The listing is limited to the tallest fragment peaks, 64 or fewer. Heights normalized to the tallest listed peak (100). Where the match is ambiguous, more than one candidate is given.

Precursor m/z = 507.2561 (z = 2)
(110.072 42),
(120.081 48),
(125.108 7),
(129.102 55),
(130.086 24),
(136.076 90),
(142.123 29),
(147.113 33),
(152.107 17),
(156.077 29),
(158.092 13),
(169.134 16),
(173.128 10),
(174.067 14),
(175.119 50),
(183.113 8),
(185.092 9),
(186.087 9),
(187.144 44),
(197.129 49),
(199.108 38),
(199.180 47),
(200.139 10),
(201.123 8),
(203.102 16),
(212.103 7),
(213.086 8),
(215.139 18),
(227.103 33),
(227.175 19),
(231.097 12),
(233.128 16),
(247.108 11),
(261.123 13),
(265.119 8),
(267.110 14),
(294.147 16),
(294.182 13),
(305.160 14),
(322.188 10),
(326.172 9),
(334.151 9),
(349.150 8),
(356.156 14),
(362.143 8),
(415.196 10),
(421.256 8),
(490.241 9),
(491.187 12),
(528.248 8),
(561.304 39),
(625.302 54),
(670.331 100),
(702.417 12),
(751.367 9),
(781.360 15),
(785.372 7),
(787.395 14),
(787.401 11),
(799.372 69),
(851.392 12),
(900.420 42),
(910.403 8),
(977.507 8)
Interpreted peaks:
y1 +R: 175.119
y2 +F: 322.188
y5 +YGQ: 670.331
y6 +E: 799.372
y7 +T: 900.420
b2 +LT: 215.139
y1-NH3: 158.092
y2-NH3: 305.160
y4-NH3: 490.241
y6-H2O: 781.360
b2-H2O: 197.129
b3-H2O: 326.172
a2: 187.144
int GQ: 186.087
int TE-CO: 203.102
int TE-H2O: 213.086
int TE: 231.097
int YGQ: 349.150
Imm-F: 120.081
Imm-Y: 136.076
Peptide: LTEYGQFR, firm, 99%
Modified residues: none; Elemental formula: C46H68N12O14; Error: -0.1 ppm; Explained intensity: 45%; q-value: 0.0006; Protein: Uncharacterized protein LOC118278963 isoform X3 (LOC118278963, A0A9R0E5L0); Residues: 62-69; Organism: Spodoptera frugiperda; Measured neutral mass: 1012.498 Da

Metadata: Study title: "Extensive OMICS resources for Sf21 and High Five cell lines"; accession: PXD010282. Species listed for the study: Spodoptera frugiperda and Trichoplusia ni. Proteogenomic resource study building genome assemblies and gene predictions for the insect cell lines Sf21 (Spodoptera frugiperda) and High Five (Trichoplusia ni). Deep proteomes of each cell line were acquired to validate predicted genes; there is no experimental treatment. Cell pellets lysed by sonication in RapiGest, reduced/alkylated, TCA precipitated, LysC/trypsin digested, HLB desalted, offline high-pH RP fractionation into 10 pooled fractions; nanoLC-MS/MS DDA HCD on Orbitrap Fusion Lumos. Proteins were subjected to digestion with trypsin. Note that fragments of known charge are reported as if singly charged.